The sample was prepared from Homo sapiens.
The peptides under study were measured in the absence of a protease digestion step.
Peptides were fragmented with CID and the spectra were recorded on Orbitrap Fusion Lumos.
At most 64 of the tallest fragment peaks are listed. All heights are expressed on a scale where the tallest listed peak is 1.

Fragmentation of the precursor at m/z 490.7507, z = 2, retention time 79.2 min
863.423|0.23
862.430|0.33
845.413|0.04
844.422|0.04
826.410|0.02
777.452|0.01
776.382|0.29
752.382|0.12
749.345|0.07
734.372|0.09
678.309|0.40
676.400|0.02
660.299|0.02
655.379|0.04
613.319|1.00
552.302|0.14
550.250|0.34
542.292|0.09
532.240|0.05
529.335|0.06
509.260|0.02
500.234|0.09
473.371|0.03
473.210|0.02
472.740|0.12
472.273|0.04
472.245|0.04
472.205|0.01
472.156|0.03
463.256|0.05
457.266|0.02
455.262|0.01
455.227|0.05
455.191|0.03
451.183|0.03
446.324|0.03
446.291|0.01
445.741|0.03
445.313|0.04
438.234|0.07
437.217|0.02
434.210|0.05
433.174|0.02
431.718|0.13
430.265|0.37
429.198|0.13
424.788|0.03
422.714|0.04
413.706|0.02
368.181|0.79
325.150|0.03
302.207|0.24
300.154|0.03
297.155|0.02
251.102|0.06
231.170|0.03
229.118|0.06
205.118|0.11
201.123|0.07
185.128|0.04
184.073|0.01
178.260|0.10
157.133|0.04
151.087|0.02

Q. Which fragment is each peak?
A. 205.12 (y2 +SV); 368.18 (y3 +Y); 552.30 (y5 +AL); 752.38 (y7 +AE); 229.12 (b2 +DI); 300.15 (b3 +A); 429.20 (b4 +E); 500.23 (b5 +A); 613.32 (b6 +L); 776.38 (b7 +Y); 463.26 (y4-18); 734.37 (y7-18); 201.12 (a2); 157.13 (int(IA-28)); 185.13 (int(IA)); 251.10 (int(YS))

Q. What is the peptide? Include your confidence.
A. DIAEALYSV
ID confidence: confident, 99%

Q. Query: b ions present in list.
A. b2, b3, b4, b5, b6 and b7.

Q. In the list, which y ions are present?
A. y2, y3, y5 and y7.